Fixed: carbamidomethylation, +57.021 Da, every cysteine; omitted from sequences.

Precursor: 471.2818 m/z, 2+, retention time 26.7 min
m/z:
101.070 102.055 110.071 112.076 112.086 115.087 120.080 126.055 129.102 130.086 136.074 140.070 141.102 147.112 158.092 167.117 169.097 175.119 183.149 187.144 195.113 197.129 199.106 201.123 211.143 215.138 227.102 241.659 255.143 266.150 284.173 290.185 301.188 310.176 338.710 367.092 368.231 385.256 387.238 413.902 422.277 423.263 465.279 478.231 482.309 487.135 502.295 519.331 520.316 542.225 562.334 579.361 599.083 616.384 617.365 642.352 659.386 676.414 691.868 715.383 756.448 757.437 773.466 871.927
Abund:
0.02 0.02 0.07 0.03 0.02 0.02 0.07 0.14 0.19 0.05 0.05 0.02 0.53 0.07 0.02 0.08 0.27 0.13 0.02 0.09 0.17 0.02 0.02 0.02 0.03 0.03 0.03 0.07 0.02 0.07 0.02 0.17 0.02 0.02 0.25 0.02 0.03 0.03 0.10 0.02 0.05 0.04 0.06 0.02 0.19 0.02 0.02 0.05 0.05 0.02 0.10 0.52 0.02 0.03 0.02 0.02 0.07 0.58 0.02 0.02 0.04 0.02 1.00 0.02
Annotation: 773.466: y7, 676.414: y6, 141.102: a2, 579.361: y5, 169.097: b2, 338.710: y6^2, 482.309: y4, 290.185: y5^2, 195.113: PP internal, 175.119: y1, 562.334: y5-17, 387.238: y7^2, 167.117: PP-28 internal, 241.659: y4^2, 659.386: y6-17, 266.150: b3, 465.279: y4-17, 756.448: y7-17, 385.256: y3, 368.231: y3-17, 211.143: PL internal, 183.149: PL-28 internal, 158.092: y1-17, 112.086: immonium R-17
Candidates:
  APPPPPPLR, 0.99
Monoisotopic mass: 940.5494 Da
Mass error: -0.4 ppm
Bonds covered: 6 of 8
Residues whose order the peaks leave open: A1-P2, P7-L8

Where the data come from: Conditions of this sample: run type: standard. Fragment ions were generated by HCD. These are synthetic peptides, not a digest.